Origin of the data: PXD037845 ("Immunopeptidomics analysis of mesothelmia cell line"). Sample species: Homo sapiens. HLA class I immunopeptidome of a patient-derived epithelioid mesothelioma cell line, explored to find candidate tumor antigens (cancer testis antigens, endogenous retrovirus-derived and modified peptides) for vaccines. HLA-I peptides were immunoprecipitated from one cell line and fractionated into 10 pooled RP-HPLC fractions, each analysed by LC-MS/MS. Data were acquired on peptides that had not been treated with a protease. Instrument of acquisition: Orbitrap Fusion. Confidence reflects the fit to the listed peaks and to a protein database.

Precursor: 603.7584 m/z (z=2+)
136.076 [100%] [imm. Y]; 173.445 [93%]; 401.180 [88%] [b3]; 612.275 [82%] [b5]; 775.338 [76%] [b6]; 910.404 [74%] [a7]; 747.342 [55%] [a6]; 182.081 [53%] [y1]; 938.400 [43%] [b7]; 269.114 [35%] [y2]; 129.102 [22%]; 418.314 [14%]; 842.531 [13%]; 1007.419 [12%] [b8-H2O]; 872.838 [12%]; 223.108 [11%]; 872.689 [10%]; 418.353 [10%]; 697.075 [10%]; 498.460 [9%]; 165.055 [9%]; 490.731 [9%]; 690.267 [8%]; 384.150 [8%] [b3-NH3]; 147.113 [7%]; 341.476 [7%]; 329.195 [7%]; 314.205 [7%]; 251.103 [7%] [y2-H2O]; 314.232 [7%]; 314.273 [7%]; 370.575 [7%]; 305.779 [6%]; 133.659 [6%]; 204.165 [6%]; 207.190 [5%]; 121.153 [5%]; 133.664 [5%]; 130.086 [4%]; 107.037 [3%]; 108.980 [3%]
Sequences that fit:
1) REDPNYYSY [0.99]
PTMs: none
Chemical formula: C54H71N13O19
Error: +2.8 ppm
Bond coverage: 5 of 8
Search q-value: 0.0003
Source protein: Plexin-B2 (PLXNB2, O15031)
Measured neutral mass: 1205.502 Da